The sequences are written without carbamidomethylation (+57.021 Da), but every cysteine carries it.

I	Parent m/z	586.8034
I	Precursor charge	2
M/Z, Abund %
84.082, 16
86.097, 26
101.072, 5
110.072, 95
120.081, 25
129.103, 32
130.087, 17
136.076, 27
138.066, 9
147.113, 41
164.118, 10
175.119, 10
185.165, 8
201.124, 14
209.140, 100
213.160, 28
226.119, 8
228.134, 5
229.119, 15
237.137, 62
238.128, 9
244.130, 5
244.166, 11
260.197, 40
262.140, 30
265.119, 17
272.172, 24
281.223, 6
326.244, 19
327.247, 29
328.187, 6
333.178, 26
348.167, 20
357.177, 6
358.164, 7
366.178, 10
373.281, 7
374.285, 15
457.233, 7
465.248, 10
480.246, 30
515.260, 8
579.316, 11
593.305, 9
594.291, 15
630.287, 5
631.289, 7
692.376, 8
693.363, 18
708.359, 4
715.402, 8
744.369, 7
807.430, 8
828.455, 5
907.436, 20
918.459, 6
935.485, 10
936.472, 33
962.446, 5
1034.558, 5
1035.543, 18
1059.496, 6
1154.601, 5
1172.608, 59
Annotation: {"y1": 147.113, "y2": 262.140, "y3": 333.178, "y4": 480.246, "y5": 579.316, "y6": 708.359, "y7": 807.430, "y8": 936.472, "y9": 1035.543, "b2": 237.137, "b3": 366.178, "b4": 465.248, "b5": 594.291, "b6": 693.363, "y1-H2O": 129.103, "y1-NH3": 130.087, "y2-H2O": 244.130, "y8-H2O": 918.459, "b3-H2O": 348.167, "a2": 209.140, "parent": 1172.608, "int VE-CO": 201.124, "int VE": 229.119, "int VEV": 328.187, "int EVQ[+0.9840]": 358.164, "int VEVQ[+0.9840]": 457.233, "imm(K-NH3)": 84.082, "imm(H)": 110.072, "imm(F)": 120.081}
Ranked matches: {"HVEVQ[+0.9840]VFADK": 0.99}
Molecular formula: C53H81N13O17
Monoisotopic mass: 1171.5873 Da
Precursor mass error: +4.2 ppm
Share of listed intensity explained: 63%
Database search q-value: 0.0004
Protein's organism: Sordaria macrospora
Measured neutral mass: 1171.592 Da

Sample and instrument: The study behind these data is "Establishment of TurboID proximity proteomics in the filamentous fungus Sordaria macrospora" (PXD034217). The sample was obtained from Sordaria macrospora. Experimental condition: material: mycelium; medium: Sordaria Westergaard's medium with 50 nM biotin and 40 mg/L arginine; time: 4 days growth; treatment: biotin boost 10 µM, 30 min; extract: biotin affinity purification (Strep-Tactin). The proteins were cleaved with trypsin. Recorded on Q Exactive HF. Fragment peaks have been charge-reduced to 1+ wherever their charge could be determined.